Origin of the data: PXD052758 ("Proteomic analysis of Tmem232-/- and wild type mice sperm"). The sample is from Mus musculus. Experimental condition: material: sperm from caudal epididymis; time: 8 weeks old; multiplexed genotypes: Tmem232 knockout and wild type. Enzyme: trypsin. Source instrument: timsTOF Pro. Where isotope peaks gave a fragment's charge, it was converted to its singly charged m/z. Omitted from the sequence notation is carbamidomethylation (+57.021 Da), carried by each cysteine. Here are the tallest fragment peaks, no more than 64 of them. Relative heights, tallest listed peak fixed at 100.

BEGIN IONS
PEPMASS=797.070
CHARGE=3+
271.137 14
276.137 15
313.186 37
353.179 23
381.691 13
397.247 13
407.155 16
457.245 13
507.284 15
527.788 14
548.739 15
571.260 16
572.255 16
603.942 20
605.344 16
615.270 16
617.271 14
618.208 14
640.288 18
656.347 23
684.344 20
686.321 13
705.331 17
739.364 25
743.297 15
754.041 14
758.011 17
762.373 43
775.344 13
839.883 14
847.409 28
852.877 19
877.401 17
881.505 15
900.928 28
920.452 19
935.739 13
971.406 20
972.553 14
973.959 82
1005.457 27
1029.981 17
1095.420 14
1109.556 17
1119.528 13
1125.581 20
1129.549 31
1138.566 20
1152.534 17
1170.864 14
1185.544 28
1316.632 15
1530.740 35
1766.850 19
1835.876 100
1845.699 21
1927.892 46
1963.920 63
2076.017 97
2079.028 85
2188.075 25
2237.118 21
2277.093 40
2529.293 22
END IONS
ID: LAQLQAAYHQLFQDYDSHIK
Estimated probability: 0.99
Modifications: none
Molecular formula: C109H161N29O32
Explained intensity: 36%
Protein: NF-kappa-B essential modulator (Ikbkg, O88522)
Location: 227-246
Order not fixed by the main ion series: A2-Q3, H9-L11, Y15-K20
Peak identities: y6 762.373 | y6²⁺ 381.691 | y7 877.401 | y8 1005.457 | y9 1152.534 | y12 1530.740 | y13²⁺ 847.409 | y15 1835.876 | y16 1963.920 | y19²⁺ 1138.566 | b3 313.186 | y16-NH3²⁺ 973.959 | y18-NH3 2188.075 | y19-H2O²⁺ 1129.549 | QAA internal 271.137 | QDY internal 407.155